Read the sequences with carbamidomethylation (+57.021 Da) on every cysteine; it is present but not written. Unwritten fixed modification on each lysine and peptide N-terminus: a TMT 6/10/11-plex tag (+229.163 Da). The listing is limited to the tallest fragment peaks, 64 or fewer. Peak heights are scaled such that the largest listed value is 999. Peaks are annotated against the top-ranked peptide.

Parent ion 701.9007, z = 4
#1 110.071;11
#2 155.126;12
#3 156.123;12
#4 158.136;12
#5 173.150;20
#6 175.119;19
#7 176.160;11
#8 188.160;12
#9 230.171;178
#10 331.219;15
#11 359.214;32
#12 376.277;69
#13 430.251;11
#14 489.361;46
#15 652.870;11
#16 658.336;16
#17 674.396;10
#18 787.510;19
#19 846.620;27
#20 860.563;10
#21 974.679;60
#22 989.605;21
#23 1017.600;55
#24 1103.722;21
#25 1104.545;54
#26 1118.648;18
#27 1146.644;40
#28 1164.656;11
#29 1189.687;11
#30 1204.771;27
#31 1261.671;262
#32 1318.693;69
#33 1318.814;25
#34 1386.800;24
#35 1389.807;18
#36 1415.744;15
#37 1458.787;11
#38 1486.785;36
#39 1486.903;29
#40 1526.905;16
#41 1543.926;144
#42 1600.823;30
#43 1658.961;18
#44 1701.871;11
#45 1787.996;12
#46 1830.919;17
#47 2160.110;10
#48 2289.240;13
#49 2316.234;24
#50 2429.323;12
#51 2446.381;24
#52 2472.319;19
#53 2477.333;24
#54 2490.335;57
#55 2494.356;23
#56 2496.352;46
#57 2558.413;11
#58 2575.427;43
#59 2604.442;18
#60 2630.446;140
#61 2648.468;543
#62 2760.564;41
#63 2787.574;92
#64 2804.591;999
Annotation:
376.28	y1 +K
489.36	y2 +L
846.62	y3 +K
974.68	y4 +Q
1103.72	y5 +E
1204.77	y6 +T
1318.81	y7 +N
1486.90	y9 +PA
1543.93	y10 +G
1658.96	y11 +D
1788.00	y12 +E
2446.38	y16
359.21	b1 +E
430.25	b2 +A
787.51	b3 +K
1017.60	b5 +TE
1146.64	b6 +E
1261.67	b7 +D
1318.69	b8 +G
1415.74	b9 +P
1486.79	b10 +A
1600.82	b11 +N
1701.87	b12 +T
1830.92	b13 +E
2316.23	b15 +QK
2429.32	b16 +L
1526.91	y10-NH3
331.22	a1
989.61	a5
1118.65	a6
1458.79	a10
2804.59	precursor
230.17	intact tag
Top hit: EAKTEEDGPANTEQKLK
Assignment confidence: 0.99
PTMs: only the fixed ones; Precursor error: -0.1 ppm; Bonds covered: 15 of 16; Order not shown by the fragments: T4-E5

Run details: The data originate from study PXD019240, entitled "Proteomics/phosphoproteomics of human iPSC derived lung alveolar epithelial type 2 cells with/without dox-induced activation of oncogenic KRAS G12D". Sample: Homo sapiens. Sample details: strain: iPSC line with NKX2-1 GFP and SFTPC tdTomato reporters; material: iPSC-derived alveolar epithelial type 2 cells; genotype: doxycycline-inducible KRAS G12D in AAVS1; extract: whole proteome; tmt mix: doxycycline vs vehicle. The peptides come from proteins digested with trypsin. Run on Q Exactive HF-X. The peak lists were processed by MaxQuant, which moves fragments of known charge to their 1+ m/z.